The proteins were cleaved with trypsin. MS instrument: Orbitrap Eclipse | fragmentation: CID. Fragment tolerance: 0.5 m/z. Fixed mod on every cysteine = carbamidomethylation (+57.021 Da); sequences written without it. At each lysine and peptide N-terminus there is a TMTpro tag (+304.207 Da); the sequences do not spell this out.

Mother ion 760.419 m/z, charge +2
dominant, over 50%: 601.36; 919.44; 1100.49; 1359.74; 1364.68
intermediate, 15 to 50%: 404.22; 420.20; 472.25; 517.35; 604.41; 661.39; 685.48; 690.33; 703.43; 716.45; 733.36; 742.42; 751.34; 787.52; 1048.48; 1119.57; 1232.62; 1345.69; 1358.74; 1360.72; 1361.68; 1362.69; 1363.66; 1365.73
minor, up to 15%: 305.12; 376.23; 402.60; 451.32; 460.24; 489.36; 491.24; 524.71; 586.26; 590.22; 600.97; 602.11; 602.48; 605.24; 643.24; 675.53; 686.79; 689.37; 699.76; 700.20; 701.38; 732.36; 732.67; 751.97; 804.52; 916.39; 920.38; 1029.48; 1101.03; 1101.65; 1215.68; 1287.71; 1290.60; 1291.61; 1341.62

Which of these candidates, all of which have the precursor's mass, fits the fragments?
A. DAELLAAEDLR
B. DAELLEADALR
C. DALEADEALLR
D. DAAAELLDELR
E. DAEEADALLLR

Candidate C. Counting the matched b and y ions gives 8 for A, 8 for B, 17 for C, 6 for D and 8 for E.

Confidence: very high, 99%
Fragment ions:
420.20: b1
472.25: y4
491.24: b2
586.26: b3-H2O
601.36: y5
604.41: b3
605.24: b3 isotope
716.45: y6
733.36: b4
751.34: precursor-H2O 2+
787.52: y7
804.52: b5
916.39: y8
919.44: b6
920.38: b6 isotope
1029.48: y9
1048.48: b7
1100.49: y10
1119.57: b8
1232.62: b9
1345.69: b10